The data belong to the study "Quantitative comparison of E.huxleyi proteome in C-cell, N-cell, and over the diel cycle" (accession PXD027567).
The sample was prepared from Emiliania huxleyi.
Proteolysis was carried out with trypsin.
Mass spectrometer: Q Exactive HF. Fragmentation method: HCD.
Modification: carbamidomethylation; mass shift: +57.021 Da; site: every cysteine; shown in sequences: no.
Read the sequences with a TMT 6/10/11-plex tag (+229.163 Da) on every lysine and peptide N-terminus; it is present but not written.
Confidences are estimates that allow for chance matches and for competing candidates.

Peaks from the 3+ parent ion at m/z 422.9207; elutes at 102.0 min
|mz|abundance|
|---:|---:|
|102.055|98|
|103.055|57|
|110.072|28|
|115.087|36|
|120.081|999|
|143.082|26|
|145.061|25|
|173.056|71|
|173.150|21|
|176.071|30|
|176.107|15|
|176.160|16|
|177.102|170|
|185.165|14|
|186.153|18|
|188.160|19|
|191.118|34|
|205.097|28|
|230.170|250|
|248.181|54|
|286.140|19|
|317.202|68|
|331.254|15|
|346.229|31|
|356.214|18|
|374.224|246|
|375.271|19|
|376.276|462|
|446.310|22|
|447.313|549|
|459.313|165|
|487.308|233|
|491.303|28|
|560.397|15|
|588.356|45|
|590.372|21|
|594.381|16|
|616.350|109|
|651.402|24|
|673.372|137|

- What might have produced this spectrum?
  1. SGLEGFAK, probability 0.99

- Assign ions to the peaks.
  102.055,immonium E
120.081,immonium F
177.102,int(GF-28)
205.097,int(GF)
230.170,tag ion
317.202,b1
346.229,a2
356.214,b2-18
374.224,b2
376.276,y1
447.313,y2
459.313,a3
487.308,b3
588.356,a4
594.381,y3
616.350,b4
651.402,y4
673.372,b5

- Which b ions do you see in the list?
  b1, b2, b3, b4 and b5.

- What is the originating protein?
  Light harvesting protein (Lhcf15_1, R1CMT6), residues 38 to 45; number of other genes with the same peptide: 2.

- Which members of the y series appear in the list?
  y1, y2, y3 and y4.